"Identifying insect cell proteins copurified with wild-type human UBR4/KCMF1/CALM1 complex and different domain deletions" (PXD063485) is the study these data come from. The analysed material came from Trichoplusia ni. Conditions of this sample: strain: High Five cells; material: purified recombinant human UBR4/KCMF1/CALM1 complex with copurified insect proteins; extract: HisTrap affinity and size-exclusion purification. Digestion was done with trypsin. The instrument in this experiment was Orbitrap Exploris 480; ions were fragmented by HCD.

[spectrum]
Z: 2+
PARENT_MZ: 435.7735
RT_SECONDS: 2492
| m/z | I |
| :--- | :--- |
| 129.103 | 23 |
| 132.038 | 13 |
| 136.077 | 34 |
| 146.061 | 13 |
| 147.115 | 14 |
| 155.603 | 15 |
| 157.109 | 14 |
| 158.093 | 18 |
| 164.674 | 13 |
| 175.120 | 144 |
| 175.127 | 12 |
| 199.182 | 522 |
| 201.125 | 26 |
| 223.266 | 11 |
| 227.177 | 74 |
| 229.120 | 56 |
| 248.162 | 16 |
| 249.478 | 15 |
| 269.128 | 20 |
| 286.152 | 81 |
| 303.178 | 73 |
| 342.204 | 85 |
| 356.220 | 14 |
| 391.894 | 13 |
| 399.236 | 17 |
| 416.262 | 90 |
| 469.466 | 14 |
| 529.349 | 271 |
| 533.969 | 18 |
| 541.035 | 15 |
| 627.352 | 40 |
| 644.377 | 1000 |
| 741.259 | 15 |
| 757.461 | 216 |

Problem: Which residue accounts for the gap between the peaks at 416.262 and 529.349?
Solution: Gap: 113.087 | Match: leucine or isoleucine (L/I) | Residue mass: 113.084

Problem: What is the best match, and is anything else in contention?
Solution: LIDLIQR (confidence 99%)

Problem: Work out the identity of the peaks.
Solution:
ion	m/z
y1+	175.120
y2+	303.178
y3+	416.262
y4+	529.349
y5+	644.377
y6+	757.461
b2+	227.177
b3+	342.204
y1-H2O+	157.109
y1-NH3+	158.093
y2-NH3+	286.152
y3-NH3+	399.236
y5-NH3+	627.352
a2+	199.182
int ID-CO	201.125
int ID	229.120

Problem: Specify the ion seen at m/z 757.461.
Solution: The annotation at m/z 757.461 is y6+, which stands for the last 6 residues (IDLIQR), charge 1+.

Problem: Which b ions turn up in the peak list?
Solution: b2 and b3.

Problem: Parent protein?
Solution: Tight junction protein ZO-1-like isoform X1 (LOC113499368, A0A7E5W4N3), residues 833 to 839; number of other genes with the same peptide: 3.